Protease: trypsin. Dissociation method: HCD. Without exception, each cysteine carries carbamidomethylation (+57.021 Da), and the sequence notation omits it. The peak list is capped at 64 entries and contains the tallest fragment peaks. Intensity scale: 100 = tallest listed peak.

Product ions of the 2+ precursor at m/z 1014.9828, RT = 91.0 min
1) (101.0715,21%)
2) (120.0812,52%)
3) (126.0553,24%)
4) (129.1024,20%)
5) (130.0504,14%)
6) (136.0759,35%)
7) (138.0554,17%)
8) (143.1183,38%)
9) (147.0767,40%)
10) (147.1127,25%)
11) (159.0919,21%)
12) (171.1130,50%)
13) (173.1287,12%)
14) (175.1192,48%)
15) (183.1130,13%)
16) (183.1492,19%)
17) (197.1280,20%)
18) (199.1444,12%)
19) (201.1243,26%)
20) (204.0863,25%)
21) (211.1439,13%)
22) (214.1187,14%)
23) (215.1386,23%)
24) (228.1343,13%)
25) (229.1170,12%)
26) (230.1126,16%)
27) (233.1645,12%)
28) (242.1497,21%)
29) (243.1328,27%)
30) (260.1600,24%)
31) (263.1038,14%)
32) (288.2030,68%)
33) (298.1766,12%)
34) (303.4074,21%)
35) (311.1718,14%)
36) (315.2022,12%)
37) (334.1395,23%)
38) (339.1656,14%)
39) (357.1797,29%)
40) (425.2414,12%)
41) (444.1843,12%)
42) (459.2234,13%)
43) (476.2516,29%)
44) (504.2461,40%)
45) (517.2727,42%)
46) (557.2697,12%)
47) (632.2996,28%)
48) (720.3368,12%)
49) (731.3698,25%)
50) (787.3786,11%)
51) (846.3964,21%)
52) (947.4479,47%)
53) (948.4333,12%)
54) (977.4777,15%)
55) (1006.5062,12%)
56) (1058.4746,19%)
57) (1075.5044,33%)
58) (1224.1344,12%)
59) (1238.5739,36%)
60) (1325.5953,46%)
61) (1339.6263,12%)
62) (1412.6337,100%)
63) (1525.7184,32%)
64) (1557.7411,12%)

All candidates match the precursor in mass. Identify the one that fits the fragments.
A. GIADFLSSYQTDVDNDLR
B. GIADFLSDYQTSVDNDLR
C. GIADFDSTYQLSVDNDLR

Candidate A, GIADFLSSYQTDVDNDLR.

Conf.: confident, 99%
Matched peaks:
  175.12 y1
  288.20 y2
  517.27 y4
  632.30 y5
  731.37 y6
  846.40 y7
  947.45 y8
  1075.50 y9
  1238.57 y10
  1325.60 y11
  1412.63 y12
  1525.72 y13
  171.11 b2
  242.15 b3
  357.18 b4
  504.25 b5
  1058.47 y9-NH3
  339.17 b4-H2O
  143.12 a2
  476.25 a5
  173.13 internal LS-CO
  183.11 internal LS-H2O
  201.12 internal LS
  229.12 internal DL
  230.11 internal QT
  263.10 internal DF
  334.14 internal ADF
  101.07 imm(Q)
  120.08 imm(F)
  136.08 imm(Y)